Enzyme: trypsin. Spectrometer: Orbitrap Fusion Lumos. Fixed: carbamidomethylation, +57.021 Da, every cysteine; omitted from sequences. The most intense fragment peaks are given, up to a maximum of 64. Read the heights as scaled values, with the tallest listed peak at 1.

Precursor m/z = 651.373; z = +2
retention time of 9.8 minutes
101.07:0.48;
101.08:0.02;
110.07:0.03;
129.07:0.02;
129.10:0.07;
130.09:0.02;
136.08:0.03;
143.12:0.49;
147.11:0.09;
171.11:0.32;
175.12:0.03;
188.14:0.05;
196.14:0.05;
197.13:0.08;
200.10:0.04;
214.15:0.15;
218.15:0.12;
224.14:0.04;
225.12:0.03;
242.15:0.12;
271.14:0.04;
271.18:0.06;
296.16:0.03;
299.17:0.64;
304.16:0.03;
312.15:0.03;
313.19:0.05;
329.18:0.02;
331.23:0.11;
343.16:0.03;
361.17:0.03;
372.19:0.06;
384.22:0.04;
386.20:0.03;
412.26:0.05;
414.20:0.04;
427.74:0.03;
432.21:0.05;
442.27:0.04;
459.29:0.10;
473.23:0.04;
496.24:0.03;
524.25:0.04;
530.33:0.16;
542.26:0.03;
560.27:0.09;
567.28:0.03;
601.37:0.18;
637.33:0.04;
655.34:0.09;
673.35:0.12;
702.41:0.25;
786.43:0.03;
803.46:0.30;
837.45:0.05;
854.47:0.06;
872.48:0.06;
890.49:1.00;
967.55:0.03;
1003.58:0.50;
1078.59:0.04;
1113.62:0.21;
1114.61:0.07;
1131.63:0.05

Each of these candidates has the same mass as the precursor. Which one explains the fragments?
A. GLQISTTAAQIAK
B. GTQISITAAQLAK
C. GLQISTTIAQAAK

Option A, GLQISTTAAQIAK. Series b and y, matched ions: 14 for A, 7 for B and 11 for C.

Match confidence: confident
Peak annotations: [(101.07, "Q immonium"), (129.10, "y1-H2O"), (130.09, "y1-NH3"), (143.12, "a2"), (147.11, "y1"), (171.11, "b2"), (200.10, "AQ internal"), (214.15, "LQ-CO internal"), (218.15, "y2"), (242.15, "LQ internal"), (271.14, "AAQ internal"), (271.18, "a3"), (299.17, "b3"), (313.19, "AQI internal"), (329.18, "QIS internal"), (331.23, "y3"), (361.17, "STTA internal"), (372.19, "TAAQ internal"), (384.22, "AAQI internal"), (412.26, "b4"), (442.27, "y4-NH3"), (459.29, "y4"), (530.33, "y5"), (601.37, "y6"), (702.41, "y7"), (786.43, "y8-NH3"), (803.46, "y8"), (872.48, "y9-H2O"), (890.49, "y9"), (1003.58, "y10"), (1113.62, "y11-H2O"), (1114.61, "y11-NH3"), (1131.63, "y11")]